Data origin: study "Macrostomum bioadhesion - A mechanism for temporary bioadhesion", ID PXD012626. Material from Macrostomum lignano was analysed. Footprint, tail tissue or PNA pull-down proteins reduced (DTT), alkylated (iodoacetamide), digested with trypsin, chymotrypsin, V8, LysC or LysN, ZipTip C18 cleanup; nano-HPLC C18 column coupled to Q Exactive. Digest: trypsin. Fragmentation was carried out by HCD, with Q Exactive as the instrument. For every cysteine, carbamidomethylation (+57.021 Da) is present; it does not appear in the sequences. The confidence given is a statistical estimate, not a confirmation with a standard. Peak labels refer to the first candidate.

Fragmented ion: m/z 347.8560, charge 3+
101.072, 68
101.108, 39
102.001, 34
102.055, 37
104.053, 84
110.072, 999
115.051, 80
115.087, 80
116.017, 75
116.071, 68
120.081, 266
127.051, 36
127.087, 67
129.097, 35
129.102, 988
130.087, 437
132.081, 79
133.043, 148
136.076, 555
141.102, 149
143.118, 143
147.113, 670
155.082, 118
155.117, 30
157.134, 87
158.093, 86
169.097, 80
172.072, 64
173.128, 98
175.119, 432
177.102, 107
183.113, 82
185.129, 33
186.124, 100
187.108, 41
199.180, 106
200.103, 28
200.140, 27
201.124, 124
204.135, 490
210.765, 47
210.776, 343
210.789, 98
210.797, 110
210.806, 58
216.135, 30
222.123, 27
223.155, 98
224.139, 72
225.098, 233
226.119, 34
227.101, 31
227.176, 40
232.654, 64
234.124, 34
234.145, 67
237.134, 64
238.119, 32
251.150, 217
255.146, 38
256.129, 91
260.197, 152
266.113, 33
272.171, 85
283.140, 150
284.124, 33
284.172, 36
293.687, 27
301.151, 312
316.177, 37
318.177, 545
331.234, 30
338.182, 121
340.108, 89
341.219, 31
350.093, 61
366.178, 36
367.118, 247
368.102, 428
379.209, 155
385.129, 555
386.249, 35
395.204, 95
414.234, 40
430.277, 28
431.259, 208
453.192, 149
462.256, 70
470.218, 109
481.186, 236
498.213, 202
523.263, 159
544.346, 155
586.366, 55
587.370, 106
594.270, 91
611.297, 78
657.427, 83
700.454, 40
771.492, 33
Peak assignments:
m/z 147.113: y1
m/z 204.135: y2
m/z 318.177: y3
m/z 431.259: y4
m/z 216.135: y4^2
m/z 544.346: y5
m/z 657.427: y6
m/z 385.129: b3
m/z 498.213: b4
m/z 611.297: b5
m/z 129.102: y1-H2O
m/z 130.087: y1-NH3
m/z 186.124: y2-H2O
m/z 187.108: y2-NH3
m/z 301.151: y3-NH3
m/z 414.234: y4-NH3
m/z 367.118: b3-H2O
m/z 133.043: a1
m/z 470.218: a4
m/z 338.182: internal SHI
m/z 341.219: internal LIN
m/z 101.108: immonium K
m/z 110.072: immonium H
Call: CSHILINGK
Reliability: confident
Precursor mass error: +2.4 ppm
Explained intensity: 47%
Bond coverage: 6 of 8
Observed mass: 1040.546 Da
Order not shown by the fragments: C1-H3